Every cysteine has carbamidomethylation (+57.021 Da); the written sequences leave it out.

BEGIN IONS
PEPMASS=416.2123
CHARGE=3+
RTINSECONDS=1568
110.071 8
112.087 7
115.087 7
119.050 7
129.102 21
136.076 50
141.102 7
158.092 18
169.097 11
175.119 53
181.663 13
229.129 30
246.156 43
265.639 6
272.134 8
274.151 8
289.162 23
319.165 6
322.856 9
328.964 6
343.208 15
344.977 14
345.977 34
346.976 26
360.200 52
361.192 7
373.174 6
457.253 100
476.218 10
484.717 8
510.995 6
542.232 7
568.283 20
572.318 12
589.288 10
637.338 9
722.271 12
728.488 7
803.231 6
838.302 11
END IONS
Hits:
  MKDTVSQPAGGR: 0.90
Modified residues: none | Elemental formula: C50H87N17O18S | Calculated monoisotopic mass: 1245.6136 Da | Backbone bonds with an ion: 5 of 11 | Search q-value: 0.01 | From protein: UDP-N-acetylglucosamine--N-acetylmuramyl-(pentapeptide) pyrophosphoryl-undecaprenol N-acetylglucosamine transferase (murG, P9WJK9) | Location: 1-12 | Taxon: Mycobacterium tuberculosis | Neutral mass: 1245.615 Da
Fragment ions: 457.253: y5, 175.119: y1, 360.200: y4, 229.129: y5²⁺, 289.162: y3, 568.283: y6-NH3, 158.092: y1-NH3, 169.097: int(PA), 476.218: b4, 272.134: y3-NH3, 112.087: imm(R-NH3), 141.102: int(PA-CO)

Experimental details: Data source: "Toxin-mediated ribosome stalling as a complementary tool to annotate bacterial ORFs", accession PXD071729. The sample was obtained from Mycobacterium tuberculosis H37Rv. The sample was digested using trypsin. Acquisition instrument: Orbitrap Eclipse.